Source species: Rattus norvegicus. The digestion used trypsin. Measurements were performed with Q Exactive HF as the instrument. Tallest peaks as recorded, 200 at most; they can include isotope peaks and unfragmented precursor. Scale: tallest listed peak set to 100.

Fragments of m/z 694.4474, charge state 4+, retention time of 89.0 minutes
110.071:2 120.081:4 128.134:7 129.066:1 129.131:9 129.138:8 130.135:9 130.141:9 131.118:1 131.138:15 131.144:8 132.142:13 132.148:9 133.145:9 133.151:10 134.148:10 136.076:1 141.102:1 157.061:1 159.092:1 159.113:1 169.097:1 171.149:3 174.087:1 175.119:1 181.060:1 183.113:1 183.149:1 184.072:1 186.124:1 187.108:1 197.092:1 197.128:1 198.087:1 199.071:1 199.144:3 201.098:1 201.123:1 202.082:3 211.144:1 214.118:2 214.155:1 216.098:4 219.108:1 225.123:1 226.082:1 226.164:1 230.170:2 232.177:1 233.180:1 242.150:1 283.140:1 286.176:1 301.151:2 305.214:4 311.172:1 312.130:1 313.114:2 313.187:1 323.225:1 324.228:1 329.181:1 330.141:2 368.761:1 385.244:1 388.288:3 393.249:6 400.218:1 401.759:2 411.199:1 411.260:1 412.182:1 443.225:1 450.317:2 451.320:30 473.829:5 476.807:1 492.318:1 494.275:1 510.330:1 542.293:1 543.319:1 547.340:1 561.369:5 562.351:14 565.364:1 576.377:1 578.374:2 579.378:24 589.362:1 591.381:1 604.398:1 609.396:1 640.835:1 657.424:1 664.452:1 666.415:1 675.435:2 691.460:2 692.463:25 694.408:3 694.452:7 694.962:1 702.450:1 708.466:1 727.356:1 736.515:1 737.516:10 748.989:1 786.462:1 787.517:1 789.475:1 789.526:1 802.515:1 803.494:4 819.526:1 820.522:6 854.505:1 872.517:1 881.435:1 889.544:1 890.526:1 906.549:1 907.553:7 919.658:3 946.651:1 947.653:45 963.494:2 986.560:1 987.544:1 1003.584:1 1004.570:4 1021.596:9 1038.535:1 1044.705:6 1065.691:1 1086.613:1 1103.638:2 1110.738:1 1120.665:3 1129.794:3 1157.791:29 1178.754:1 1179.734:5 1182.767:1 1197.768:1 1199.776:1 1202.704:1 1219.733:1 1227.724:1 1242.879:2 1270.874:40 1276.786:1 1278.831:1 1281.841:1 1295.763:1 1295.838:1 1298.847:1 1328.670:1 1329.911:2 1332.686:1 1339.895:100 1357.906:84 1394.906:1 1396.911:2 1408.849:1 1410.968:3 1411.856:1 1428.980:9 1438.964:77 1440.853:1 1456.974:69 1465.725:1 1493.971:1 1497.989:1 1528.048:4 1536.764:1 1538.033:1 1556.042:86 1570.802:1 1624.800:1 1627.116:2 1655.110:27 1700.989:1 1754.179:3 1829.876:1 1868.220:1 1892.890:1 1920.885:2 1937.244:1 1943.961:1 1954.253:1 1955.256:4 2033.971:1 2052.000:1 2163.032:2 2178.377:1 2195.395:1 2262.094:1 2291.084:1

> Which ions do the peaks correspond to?
451.320 is y1 +K(+304.21); 226.164 is y1++; 579.378 is y2 +Q; 692.463 is y3 +L; 820.522 is y4 +Q; 907.553 is y5 +S; 1021.596 is y6 +N; 1120.665 is y7 +V; 1219.733 is y8 +V; 737.516 is b1 +(+304.21)-K(+304.21); 947.653 is b3 +PI; 1044.705 is b4 +P; 1157.791 is b5 +L; 1270.874 is b6 +L; 1357.906 is b7 +S; 1456.974 is b8 +V; 1556.042 is b9 +V; 1655.110 is b10 +V; 1754.179 is b11 +V; 1868.220 is b12 +N; 1955.256 is b13 +S; 561.369 is y2-H2O; 562.351 is y2-NH3; 675.435 is y3-NH3; 802.515 is y4-H2O; 803.494 is y4-NH3; 889.544 is y5-H2O; 890.526 is y5-NH3; 1003.584 is y6-H2O; 1004.570 is y6-NH3; 1103.638 is y7-NH3; 1202.704 is y8-NH3; 1339.895 is b7-H2O; 1438.964 is b8-H2O; 1538.033 is b9-H2O; 1937.244 is b13-H2O; 2178.377 is b15-H2O; 919.658 is a3; 1129.794 is a5; 1242.879 is a6; 1329.911 is a7; 1428.980 is a8; 1528.048 is a9; 1627.116 is a10; 694.452 is precursor++++; 159.113 is int(SV-CO); 169.097 is int(SV-H2O); 171.149 is int(VV-CO); 174.087 is int(NS-CO); 183.113 is int(LS-H2O); 183.149 is int(PI-CO); 184.072 is int(NS-H2O); 186.124 is int(VN-CO); 187.108 is int(SV); 198.087 is int(SQ-H2O); 199.144 is int(VV); 201.123 is int(LS); 202.082 is int(NS); 211.144 is int(PI); 214.118 is int(VN); 214.155 is int(QL-CO); 216.098 is int(SQ); 242.150 is int(QL); 283.140 is int(VNS-H2O); 286.176 is int(SVV); 301.151 is int(VNS); 311.172 is int(SQL-H2O); 312.130 is int(NSQ-H2O); 313.187 is int(VVN); 324.228 is int(IPL); 329.181 is int(SQL); 330.141 is int(NSQ); 385.244 is int(SVVV); 400.218 is int(VVNS); 411.260 is int(PLLS); 443.225 is int(NSQL); 510.330 is int(PLLSV); 609.396 is int(PLLSVV); 305.214 is intact tag; 128.134 is tag reporter; 129.131 is tag reporter; 129.138 is tag reporter; 130.135 is tag reporter; 130.141 is tag reporter; 131.138 is tag reporter; 131.144 is tag reporter; 132.142 is tag reporter; 132.148 is tag reporter; 133.145 is tag reporter; 133.151 is tag reporter; 134.148 is tag reporter

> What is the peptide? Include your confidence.
(+304.21)-K(+304.21)PIPLLSVVVVNSQLQK(+304.21) (99%)

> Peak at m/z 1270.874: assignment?
That's b6 at m/z 1270.874, in other words the first 6 residues (KPIPLL), charge 1+.